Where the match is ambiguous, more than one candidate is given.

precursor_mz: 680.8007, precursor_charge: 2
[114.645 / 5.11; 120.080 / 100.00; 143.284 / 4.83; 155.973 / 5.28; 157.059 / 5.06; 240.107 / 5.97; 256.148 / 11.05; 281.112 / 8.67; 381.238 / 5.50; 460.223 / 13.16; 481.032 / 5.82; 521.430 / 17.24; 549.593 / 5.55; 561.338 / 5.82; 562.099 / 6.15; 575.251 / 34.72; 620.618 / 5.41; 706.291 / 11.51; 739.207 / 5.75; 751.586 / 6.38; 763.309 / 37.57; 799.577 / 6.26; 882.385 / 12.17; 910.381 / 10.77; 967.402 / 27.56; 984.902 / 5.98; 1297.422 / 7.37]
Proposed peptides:
  (tmt)-DDDMGFGLFD (confidence 99%)
PTMs: a TMT 6/10/11-plex tag on the N-terminus
Elemental formula: C57[13C]4H86N11[15N]O21S
Calculated monoisotopic mass: 1359.5856 Da
Error: +0.9 ppm
Bond coverage: 7 of 9
Neutral mass: 1359.587 Da
Residues whose order the peaks leave open: D1-D2, F9-D10
Annotation:
* 120.080 = imm(F)
* 763.309 = b5
* 575.251 = b3
* 967.402 = b7
* 460.223 = b2
* 882.385 = a6
* 706.291 = b4
* 910.381 = b6
* 281.112 = y2

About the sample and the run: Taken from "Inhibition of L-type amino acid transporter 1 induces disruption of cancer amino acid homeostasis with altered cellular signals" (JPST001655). The sample material stems from Homo sapiens. Sample details: material: biliary tract cancer cells; strain: KKU-055; time: 30 min; extract: Fe(III)-IMAC phosphopeptide enrichment. Protease for the digest: trypsin. Spectra from Q Exactive.